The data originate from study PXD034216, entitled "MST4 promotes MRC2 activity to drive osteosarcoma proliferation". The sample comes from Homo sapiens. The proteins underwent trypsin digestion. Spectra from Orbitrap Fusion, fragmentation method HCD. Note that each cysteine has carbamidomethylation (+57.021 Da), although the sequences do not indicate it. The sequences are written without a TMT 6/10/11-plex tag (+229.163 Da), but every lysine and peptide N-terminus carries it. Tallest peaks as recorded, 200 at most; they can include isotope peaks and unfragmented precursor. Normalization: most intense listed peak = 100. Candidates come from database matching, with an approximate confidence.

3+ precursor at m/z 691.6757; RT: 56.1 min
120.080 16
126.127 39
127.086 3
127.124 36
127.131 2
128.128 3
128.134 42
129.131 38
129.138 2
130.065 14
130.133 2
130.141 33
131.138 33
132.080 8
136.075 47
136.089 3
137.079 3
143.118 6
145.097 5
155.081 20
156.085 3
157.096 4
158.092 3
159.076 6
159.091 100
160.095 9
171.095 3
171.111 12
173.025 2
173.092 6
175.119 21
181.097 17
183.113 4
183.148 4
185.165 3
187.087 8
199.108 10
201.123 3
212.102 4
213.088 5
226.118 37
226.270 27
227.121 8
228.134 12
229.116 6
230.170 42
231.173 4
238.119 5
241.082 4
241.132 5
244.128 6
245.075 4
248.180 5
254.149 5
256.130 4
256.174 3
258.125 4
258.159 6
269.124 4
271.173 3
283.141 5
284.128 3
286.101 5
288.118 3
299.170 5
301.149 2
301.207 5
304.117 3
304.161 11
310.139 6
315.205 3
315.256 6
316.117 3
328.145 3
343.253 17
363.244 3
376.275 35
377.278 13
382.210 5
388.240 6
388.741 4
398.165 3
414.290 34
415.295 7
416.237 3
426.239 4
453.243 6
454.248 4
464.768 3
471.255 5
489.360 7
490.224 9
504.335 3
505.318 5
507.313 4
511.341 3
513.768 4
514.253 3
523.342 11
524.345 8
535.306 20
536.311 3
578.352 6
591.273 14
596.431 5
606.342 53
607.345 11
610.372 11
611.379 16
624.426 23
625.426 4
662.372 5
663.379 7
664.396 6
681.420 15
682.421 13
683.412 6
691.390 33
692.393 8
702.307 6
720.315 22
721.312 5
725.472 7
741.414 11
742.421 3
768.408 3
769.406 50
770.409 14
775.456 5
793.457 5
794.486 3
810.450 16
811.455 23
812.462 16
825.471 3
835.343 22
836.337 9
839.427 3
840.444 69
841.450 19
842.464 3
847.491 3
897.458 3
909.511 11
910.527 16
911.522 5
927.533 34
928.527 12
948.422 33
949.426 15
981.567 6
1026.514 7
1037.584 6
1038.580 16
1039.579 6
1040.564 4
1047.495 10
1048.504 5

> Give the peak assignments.
175.119 → y1 +R
304.161 → y2 +E
490.224 → y4 +GE
591.273 → y5 +T
720.315 → y6 +E
835.343 → y7 +D
948.422 → y8 +L
1047.495 → y9 +V
301.207 → b1 +A
388.240 → b2 +S
535.306 → b3 +F
606.342 → b4 +A
769.406 → b5 +Y
840.444 → b6 +A
1026.514 → b7 +W
158.092 → y1-NH3
702.307 → y6-H2O
507.313 → a3
578.352 → a4
741.414 → a5
159.076 → int(TG)
201.123 → int(LD-CO)
229.116 → int(LD)
245.075 → int(DE)
258.125 → int(AW)
288.118 → int(ETG)
120.080 → F immonium
136.075 → Y immonium
159.091 → W immonium
230.170 → whole tag
126.127 → reporter
127.124 → reporter
127.131 → reporter
128.128 → reporter
128.134 → reporter
129.131 → reporter
129.138 → reporter
130.133 → reporter
130.141 → reporter
131.138 → reporter
137.079 → Y immonium iso1
160.095 → W immonium iso1
231.173 → whole tag iso1
536.311 → b3 iso1
607.345 → b4 iso1
721.312 → y6 iso1
742.421 → a5 iso1
770.409 → b5 iso1
841.450 → b6 iso1
949.426 → y8 iso1
1048.504 → y9 iso1

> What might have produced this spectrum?
  ASFAYAWVLDETGEER - secure, 99%

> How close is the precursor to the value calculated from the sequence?
From the calculated m/z, 691.6757, an error of -0.1 ppm follows.

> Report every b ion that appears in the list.
b1, b2, b3, b4, b5, b6 and b7.